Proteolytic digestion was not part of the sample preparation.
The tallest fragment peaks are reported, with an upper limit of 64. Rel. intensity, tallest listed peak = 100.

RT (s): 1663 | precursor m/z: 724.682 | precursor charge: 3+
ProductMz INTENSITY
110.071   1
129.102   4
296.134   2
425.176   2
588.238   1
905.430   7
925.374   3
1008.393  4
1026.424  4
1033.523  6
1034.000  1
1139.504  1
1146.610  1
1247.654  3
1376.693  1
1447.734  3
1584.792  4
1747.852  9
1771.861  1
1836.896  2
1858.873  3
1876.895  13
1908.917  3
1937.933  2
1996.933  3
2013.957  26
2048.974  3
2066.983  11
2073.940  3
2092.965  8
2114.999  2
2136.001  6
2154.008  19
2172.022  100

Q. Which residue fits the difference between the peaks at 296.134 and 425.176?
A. The peaks are 129.042 apart, matching glutamate (E) with residue mass 129.043.

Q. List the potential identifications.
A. GTHEYHAETIKNVREATES
Certainty: 99%

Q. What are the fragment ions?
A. immonium H = 110.07, b3 = 296.13, b4 = 425.18, b5 = 588.24, y8 = 905.43, b8 = 925.37, b9 = 1026.42, y9 = 1033.52, b18²⁺ = 1034.00, b10 = 1139.50, y10 = 1146.61, y11 = 1247.65, y12 = 1376.69, y13 = 1447.73, y14 = 1584.79, y15 = 1747.85, b16 = 1836.90, y16-H2O = 1858.87, y16 = 1876.90, b17 = 1937.93, y17-NH3 = 1996.93, y17 = 2013.96, b18-H2O = 2048.97, b18 = 2066.98, y18 = 2115.00, precursor = 2172.02

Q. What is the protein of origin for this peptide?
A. Pyruvate kinase (PKM2, Q3ZC87), residues 113 to 131 (other genes whose proteins hold it: 1).

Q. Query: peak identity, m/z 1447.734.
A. m/z 1447.734 is due to y13, that is, the last 13 residues (AETIKNVREATES), charge 1+.

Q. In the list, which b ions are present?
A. b3, b4, b5, b8, b9, b10, b16, b17 and b18.